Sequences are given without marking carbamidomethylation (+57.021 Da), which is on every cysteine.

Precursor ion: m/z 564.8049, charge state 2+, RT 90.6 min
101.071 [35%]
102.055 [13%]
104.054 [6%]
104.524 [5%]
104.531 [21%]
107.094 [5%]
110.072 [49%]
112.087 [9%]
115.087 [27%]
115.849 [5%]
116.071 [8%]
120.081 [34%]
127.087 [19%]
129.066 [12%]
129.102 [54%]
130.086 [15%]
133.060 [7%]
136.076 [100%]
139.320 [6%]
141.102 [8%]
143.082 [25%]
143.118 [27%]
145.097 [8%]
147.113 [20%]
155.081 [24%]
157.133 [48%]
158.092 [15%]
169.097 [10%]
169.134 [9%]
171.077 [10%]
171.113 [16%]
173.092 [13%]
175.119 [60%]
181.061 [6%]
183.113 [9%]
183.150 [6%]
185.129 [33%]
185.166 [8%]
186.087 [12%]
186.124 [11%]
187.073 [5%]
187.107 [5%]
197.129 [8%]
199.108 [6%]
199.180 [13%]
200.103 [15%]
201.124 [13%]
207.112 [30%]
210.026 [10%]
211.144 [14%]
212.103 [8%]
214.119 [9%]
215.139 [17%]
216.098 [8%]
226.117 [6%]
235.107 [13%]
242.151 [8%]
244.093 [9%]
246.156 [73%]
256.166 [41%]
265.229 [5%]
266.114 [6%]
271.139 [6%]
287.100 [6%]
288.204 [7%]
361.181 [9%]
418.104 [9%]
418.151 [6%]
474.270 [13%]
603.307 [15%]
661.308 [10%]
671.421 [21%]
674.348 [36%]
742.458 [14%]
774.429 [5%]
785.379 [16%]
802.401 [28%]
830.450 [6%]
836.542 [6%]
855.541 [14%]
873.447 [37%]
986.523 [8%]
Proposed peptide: AALAQAELDAR
Certainty: 99%
Not ruled out: none close
Molecular formula: C47H81N15O17
Calculated mass: 1127.5935 Da
Precursor error: +1.6 ppm
Share of listed intensity explained: 33%
Cleavages seen: 9 of 10
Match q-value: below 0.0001
Protein match: Phenylalanine--tRNA ligase alpha subunit (pheS, Q7WKR5)
Species: Bordetella bronchiseptica
What each peak is:
* 246.16 = y2
* 175.12 = y1
* 256.17 = b3
* 873.45 = y8
* 674.35 = y6
* 101.07 = immonium Q
* 802.40 = y7
* 115.09 = a2
* 143.08 = b2
* 785.38 = y7-17
* 603.31 = y5
* 158.09 = y1-17
* 474.27 = y4
* 102.06 = immonium E
* 361.18 = y3
* 112.09 = immonium R-17
* 986.52 = y9
* 271.14 = internal AQA

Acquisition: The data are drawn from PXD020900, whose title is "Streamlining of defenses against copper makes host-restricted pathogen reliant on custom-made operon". The sample analysed here came from Bordetella bronchiseptica. Recorded for this sample: material: cells; medium: Stainer-Scholte medium. The protease here was trypsin. The instrument in this experiment was Q Exactive.